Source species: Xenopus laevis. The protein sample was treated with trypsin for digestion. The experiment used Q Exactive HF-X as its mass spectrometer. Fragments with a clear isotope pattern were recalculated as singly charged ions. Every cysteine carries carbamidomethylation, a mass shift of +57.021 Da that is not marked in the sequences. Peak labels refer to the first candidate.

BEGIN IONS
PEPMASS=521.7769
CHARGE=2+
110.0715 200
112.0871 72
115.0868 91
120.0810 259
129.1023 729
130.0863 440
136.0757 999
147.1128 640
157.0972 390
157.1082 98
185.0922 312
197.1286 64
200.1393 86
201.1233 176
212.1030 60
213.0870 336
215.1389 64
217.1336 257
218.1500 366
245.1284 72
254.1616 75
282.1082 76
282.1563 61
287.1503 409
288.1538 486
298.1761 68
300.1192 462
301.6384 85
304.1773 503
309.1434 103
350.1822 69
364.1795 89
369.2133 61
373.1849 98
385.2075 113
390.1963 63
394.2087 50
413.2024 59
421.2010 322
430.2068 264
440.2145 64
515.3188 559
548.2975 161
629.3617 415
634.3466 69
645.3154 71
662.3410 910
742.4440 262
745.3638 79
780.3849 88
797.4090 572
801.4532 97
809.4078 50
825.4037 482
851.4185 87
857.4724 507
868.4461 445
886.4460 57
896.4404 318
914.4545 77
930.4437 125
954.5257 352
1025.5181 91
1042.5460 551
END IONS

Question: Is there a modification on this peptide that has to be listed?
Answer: No.

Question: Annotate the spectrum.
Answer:
| m/z | ion |
|---|---|
| 147.1128 | y1 +K |
| 218.1500 | y2 +A |
| 886.4460 | y7 |
| 254.1616 | b2 +RP |
| 548.2975 | b4 +FF |
| 662.3410 | b5 +N |
| 825.4037 | b6 +Y |
| 413.2024 | b6(2+) |
| 896.4404 | b7 +A |
| 129.1023 | y1-H2O |
| 130.0863 | y1-NH3 |
| 200.1393 | y2-H2O |
| 201.1233 | y2-NH3 |
| 645.3154 | b5-NH3 |
| 440.2145 | b7-NH3(2+) |
| 634.3466 | a5 |
| 797.4090 | a6 |
| 868.4461 | a7 |
| 1042.5460 | p |
| 112.0871 | immonium R-NH3 |
| 120.0810 | immonium F |
| 136.0757 | immonium Y |

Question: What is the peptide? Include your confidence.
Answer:
  RPFFNYAK | confident

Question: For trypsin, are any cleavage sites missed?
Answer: None.

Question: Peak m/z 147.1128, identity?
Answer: The peak at m/z 147.1128 comes from y1, that is, the last residue (K), charge 1+.

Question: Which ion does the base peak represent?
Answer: The ion observed at m/z 136.0757 is immonium Y. It represents the immonium ion of tyrosine.